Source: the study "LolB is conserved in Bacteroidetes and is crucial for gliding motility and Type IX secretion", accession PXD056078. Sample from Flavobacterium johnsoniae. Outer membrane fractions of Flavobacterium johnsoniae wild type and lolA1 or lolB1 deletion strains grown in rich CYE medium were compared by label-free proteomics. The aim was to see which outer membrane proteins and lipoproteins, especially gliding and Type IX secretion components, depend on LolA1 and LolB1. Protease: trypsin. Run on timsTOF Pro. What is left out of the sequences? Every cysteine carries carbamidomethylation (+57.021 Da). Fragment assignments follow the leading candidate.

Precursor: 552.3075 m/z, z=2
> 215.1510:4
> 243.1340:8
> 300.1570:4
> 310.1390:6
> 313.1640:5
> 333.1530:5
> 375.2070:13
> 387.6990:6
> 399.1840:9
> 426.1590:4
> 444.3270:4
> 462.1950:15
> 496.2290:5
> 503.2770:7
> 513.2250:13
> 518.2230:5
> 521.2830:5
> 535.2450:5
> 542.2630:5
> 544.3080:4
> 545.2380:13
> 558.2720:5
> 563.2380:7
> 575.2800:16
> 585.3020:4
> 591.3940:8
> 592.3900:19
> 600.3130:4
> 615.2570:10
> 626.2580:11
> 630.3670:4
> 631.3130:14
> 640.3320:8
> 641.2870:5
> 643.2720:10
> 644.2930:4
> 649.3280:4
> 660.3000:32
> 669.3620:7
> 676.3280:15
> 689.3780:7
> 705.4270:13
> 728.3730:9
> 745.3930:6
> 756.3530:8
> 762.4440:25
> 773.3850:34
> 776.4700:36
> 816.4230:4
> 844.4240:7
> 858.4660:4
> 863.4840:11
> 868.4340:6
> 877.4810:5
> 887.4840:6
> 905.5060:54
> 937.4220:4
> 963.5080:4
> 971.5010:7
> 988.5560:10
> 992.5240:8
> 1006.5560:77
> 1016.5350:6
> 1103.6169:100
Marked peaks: y5 at 591.3940, y6 at 705.4270, y7 at 776.4700, y8 at 905.5060, y9 at 1006.5560, b4 at 399.1840, b5 at 513.2250, b6 at 660.3000, b7 at 773.3850, y8-H2O at 887.4840, y9-H2O at 988.5560, b3-H2O at 310.1390, b6-NH3 at 643.2720, b7-NH3 at 756.3530, a3 at 300.1570, internal ANF at 333.1530, internal EANF at 462.1950
Best candidate: PTEANFILAK
Probability correct: 99%
Alternative assignments: none in contention
Matched intensity: 44%
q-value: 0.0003
Species: Flavobacterium johnsoniae
Precursor neutral mass: 1102.600 Da